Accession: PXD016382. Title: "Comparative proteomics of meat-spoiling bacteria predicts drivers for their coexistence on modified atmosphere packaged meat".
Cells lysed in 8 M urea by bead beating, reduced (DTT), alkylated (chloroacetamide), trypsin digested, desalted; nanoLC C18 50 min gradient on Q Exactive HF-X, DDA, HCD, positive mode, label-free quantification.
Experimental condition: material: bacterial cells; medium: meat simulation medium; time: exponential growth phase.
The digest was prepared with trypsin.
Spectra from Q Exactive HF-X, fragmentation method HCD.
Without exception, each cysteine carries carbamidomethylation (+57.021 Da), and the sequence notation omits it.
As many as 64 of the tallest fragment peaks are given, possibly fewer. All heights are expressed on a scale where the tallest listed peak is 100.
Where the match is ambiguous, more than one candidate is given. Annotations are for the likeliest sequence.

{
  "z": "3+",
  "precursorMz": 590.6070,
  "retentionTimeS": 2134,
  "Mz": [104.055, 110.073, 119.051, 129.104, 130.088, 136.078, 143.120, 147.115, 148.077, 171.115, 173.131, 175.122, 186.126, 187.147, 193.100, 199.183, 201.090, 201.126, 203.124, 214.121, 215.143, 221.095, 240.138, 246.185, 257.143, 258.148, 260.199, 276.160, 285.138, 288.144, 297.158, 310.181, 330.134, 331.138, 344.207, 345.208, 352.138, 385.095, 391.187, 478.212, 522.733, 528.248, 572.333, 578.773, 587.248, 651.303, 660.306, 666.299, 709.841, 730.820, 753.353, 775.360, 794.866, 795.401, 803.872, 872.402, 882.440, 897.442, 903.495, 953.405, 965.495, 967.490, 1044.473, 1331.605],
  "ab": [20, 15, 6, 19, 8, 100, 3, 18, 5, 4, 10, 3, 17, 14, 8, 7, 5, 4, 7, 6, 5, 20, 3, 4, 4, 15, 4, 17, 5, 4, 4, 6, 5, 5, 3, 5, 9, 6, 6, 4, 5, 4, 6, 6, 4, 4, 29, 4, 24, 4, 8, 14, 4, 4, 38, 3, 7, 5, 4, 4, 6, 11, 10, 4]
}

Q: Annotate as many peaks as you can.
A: {"imm. M": 104.055, "imm. H": 110.073, "y1-H2O+": 129.104, "y1-NH3+": 130.088, "imm. Y": 136.078, "y1+": 147.115, "a2+": 193.100, "b2+": 221.095, "y2-H2O+": 258.148, "y2+": 276.160, "int. GMV": 288.144, "b3+": 352.138, "y3+": 391.187, "y4+": 528.248, "y9++": 578.773, "y10-H2O++": 651.303, "y10++": 660.306, "y11++": 709.841, "y12++": 775.360, "y13-H2O++": 794.866, "y13++": 803.872}

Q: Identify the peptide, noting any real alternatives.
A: YGMVYIDRDEHDEK (confidence 0.99)

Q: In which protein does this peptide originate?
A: Glycoside hydrolase family 1 protein (CKN69_05800, A0A2R8A347, Carnobacterium divergens), residues 443 to 456 (shared; other genes: 1).

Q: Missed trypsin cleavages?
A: 1 (after R8).

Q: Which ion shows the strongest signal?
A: For m/z 136.078, the assignment is imm. Y: the immonium ion of tyrosine.

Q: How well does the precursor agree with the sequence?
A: That is an error of +15.0 ppm, since the calculated m/z is 590.5982.